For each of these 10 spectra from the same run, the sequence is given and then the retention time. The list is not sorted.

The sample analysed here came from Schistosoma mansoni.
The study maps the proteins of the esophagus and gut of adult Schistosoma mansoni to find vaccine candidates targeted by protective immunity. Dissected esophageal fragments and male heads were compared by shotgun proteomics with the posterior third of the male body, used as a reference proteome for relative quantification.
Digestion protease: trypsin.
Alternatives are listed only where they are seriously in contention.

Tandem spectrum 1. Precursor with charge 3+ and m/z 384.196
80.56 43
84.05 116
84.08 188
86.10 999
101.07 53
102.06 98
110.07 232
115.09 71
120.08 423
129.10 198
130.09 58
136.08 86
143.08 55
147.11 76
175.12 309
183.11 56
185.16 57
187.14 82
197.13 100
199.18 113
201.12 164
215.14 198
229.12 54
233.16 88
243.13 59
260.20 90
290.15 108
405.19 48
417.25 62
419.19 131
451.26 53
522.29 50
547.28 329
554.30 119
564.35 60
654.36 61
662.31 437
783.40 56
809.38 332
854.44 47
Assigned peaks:
- y1, 175.12
- y2, 290.15
- y3, 419.19
- y4, 547.28
- y5, 662.31
- y6, 809.38
- y6²⁺, 405.19
- b2, 229.12
- a2, 201.12
- int(EL-CO), 215.14
- int(EL), 243.13
- immonium E-H2O, 84.05
- immonium K-NH3, 84.08
- immonium L/I, 86.10
- immonium E, 102.06
- immonium F, 120.08
Peptide: VELFDKEDR
Confidence in the match: 99%
RT: 32.0 min

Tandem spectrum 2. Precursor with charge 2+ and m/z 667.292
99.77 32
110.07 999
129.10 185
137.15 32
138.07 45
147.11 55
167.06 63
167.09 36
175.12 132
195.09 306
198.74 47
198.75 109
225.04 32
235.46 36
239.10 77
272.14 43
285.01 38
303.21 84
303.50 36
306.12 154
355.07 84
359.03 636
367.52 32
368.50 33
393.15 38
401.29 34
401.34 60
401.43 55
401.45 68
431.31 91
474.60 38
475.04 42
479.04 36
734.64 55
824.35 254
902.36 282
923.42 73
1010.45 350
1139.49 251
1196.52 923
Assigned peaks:
- y1, 175.12
- y6, 824.35
- y7, 923.42
- y8, 1010.45
- y9, 1139.49
- y10, 1196.52
- b2, 195.09
- y2-NH3, 272.14
- b3-H2O, 306.12
- b4-H2O, 393.15
- a2, 167.09
- immonium H, 110.07
Peptide: HGESVYNEENR
Confidence in the match: 99%
RT: 18.8 min

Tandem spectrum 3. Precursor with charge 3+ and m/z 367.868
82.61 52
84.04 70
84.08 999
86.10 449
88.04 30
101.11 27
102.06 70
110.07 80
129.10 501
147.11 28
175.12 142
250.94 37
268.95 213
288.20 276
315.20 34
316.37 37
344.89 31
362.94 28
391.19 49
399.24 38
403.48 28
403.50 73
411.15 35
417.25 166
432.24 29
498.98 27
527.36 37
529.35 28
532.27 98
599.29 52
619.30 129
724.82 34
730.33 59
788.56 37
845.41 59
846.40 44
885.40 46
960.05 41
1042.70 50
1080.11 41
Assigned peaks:
- y1, 175.12
- y2, 288.20
- y3, 417.25
- y4, 532.27
- y5, 619.30
- y7, 845.41
- b2²⁺, 129.10
- y3-H2O, 399.24
- a1, 101.11
- immonium E-H2O, 84.04
- immonium K-NH3, 84.08
- immonium L/I, 86.10
- immonium D, 88.04
- immonium E, 102.06
Peptide: KKPESDELR
Confidence in the match: 99%
RT: 15.1 min

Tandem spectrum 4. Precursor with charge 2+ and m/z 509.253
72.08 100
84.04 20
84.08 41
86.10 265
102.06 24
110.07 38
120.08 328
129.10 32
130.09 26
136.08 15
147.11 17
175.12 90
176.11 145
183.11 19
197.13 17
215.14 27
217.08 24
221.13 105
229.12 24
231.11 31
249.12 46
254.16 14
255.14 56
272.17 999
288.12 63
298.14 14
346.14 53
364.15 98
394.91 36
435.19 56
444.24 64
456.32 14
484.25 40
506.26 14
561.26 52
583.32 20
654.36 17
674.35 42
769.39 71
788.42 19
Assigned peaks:
- y1, 175.12
- y2, 272.17
- y4, 484.25
- y5, 583.32
- y6, 654.36
- y7, 769.39
- b2, 249.12
- b3, 364.15
- b4, 435.19
- y2-H2O, 254.16
- y2-NH3, 255.14
- b2-H2O, 231.11
- b3-H2O, 346.14
- a2, 221.13
- int(VP), 197.13
- int(TD), 217.08
- int(TDA), 288.12
- immonium V, 72.08
- immonium F, 120.08
Peptide: FTDAVPDPR
Confidence in the match: 99%
RT: 34.6 min

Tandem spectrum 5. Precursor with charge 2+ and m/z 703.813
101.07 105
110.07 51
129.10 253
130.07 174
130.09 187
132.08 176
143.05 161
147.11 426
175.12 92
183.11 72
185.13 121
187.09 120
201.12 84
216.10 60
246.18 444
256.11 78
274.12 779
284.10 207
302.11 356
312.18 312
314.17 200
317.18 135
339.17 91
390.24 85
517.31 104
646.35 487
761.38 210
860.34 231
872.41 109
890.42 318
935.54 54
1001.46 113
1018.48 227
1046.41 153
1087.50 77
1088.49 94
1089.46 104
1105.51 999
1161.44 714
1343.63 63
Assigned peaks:
- y1, 147.11
- y2, 246.18
- y4, 517.31
- y5, 646.35
- y6, 761.38
- y7, 890.42
- y8, 1018.48
- y9, 1105.51
- b2, 302.11
- b8, 1046.41
- b9, 1161.44
- y1-H2O, 129.10
- y1-NH3, 130.09
- y7-H2O, 872.41
- y8-NH3, 1001.46
- y9-H2O, 1087.50
- y9-NH3, 1088.49
- b2-H2O, 284.10
- a2, 274.12
- int(SQ), 216.10
- immonium Q, 101.07
Peptide: DWSQEDERDVK
Confidence in the match: 99%
RT: 27.2 min

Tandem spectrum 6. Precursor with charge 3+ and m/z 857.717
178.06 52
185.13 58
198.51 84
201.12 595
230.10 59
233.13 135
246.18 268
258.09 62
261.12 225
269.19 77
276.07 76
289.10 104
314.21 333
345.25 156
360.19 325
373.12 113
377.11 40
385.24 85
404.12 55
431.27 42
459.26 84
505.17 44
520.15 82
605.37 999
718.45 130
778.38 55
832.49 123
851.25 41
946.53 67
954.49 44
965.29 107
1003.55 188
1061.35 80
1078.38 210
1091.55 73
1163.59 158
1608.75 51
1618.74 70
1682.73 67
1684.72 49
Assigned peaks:
- y2, 246.18
- y3, 345.25
- y5, 605.37
- y6, 718.45
- y7, 832.49
- y8, 946.53
- y9, 1003.55
- y10, 1163.59
- y14, 1682.73
- b2, 201.12
- b3, 314.21
- b4, 385.24
- y14-CH4SO, 1618.74
- int(LA), 185.13
- int(PC(cam)-CO), 230.10
- int(PY-CO), 233.13
- int(PC(cam)), 258.09
- int(PY), 261.12
- int(DC(cam)), 276.07
- int(C(cam)Q), 289.10
- int(PYV), 360.19
- int(PC(cam)D), 373.12
- int(TDC(cam)), 377.11
- int(DC(cam)Q), 404.12
- int(PYVV), 459.26
- int(TDC(cam)Q), 505.17
- int(PC(cam)DM(ox)), 520.15
Peptide: SLLATDC(cam)QPC(cam)DM(ox)C(cam)GNNLPYVVK
Confidence in the match: 99%
RT: 55.3 min

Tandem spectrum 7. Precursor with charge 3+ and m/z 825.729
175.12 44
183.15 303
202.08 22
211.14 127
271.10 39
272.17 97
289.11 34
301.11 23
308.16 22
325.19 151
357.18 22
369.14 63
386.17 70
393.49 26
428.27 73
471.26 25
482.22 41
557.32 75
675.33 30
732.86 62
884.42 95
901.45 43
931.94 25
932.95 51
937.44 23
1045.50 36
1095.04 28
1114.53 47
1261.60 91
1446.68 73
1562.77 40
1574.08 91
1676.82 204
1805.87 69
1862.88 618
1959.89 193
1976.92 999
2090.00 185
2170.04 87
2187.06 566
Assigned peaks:
- y1, 175.12
- y2, 272.17
- y3, 428.27
- y4, 557.32
- y7, 901.45
- y11²⁺, 675.33
- y13, 1562.77
- y14, 1676.82
- y15, 1805.87
- y16, 1862.88
- y16²⁺, 931.94
- y17, 1976.92
- y18, 2090.00
- y18²⁺, 1045.50
- y19, 2187.06
- b3, 289.11
- b4, 386.17
- y7-NH3, 884.42
- y9-NH3, 1114.53
- y10-NH3, 1261.60
- y12-NH3, 1446.68
- y17-NH3, 1959.89
- y19-NH3, 2170.04
- b3-H2O, 271.10
- b4-NH3, 369.14
- b5-NH3, 482.22
- int(PL-CO), 183.15
- int(SN), 202.08
- int(PL), 211.14
- int(NGE), 301.11
- int(NPL), 325.19
Peptide: SSNPLNGENVNAFMVSQEERPR
Confidence in the match: 99%
RT: 49.7 min

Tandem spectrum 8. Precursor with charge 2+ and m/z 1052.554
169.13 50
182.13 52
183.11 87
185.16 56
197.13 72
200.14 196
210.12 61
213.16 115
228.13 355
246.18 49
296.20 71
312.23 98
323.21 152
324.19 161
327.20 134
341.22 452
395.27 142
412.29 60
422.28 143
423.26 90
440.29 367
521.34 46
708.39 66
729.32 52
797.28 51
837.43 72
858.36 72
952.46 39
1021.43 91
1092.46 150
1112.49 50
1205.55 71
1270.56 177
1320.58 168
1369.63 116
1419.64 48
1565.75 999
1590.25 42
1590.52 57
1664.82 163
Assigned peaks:
- y2, 246.18
- y6, 708.39
- y7, 837.43
- y8, 952.46
- y9, 1112.49
- y11, 1270.56
- y12, 1369.63
- y14, 1565.75
- y15, 1664.82
- b2, 228.13
- b3, 341.22
- b4, 440.29
- b2-H2O, 210.12
- b3-H2O, 323.21
- b3-NH3, 324.19
- b4-H2O, 422.28
- b4-NH3, 423.26
- b5-H2O, 521.34
- a2, 200.14
- a4, 412.29
- int(VP-CO), 169.13
- int(VL-CO), 185.16
- int(VP), 197.13
- int(VL), 213.16
- int(VVP), 296.20
- int(VLV), 312.23
- int(VVPV), 395.27
Peptide: QVLVVPVVSAC(cam)DEYAIDVK
Confidence in the match: 99%
RT: 65.1 min

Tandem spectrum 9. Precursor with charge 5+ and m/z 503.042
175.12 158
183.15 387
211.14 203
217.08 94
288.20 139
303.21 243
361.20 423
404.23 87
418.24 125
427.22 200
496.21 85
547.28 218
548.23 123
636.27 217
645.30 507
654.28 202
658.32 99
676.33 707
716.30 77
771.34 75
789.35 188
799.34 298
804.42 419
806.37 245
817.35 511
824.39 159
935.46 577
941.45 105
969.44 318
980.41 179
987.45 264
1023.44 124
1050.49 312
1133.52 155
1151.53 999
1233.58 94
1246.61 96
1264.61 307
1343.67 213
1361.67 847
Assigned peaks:
- y2, 303.21
- y3, 418.24
- y4, 547.28
- y5, 676.33
- y6, 804.42
- y7, 935.46
- y8, 1050.49
- y9, 1151.53
- y10, 1264.61
- y11, 1361.67
- b9, 824.39
- b10, 987.45
- y5-H2O, 658.32
- y9-H2O, 1133.52
- y10-H2O, 1246.61
- y11-H2O, 1343.67
- b10-H2O, 969.44
- int(PL-CO), 183.15
- int(PL), 211.14
- int(TD), 217.08
- int(PLTD), 427.22
Peptide: GLTGEHAGTYYPLTDMKEEDRK
Confidence in the match: 99%
RT: 38.3 min

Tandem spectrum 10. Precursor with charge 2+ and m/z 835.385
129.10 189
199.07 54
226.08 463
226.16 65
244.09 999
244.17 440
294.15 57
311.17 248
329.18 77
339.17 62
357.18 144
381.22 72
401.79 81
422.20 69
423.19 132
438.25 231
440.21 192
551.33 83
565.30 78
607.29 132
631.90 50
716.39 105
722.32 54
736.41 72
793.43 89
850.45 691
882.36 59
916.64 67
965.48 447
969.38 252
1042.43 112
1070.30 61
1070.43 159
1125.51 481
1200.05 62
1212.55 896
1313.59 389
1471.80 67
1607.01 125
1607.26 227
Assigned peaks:
- y2, 244.17
- y3, 381.22
- y4, 438.25
- y5, 551.33
- y8, 736.41
- y9, 793.43
- y10, 850.45
- y11, 965.48
- y12, 1125.51
- y13, 1212.55
- y14, 1313.59
- b2, 244.09
- b3, 357.18
- y1-H2O, 129.10
- y2-H2O, 226.16
- b2-H2O, 226.08
- b3-H2O, 339.17
- b4-H2O, 440.21
- a3, 329.18
Peptide: ENITSC(cam)DGGGGALGHPK
Confidence in the match: 99%
RT: 26.4 min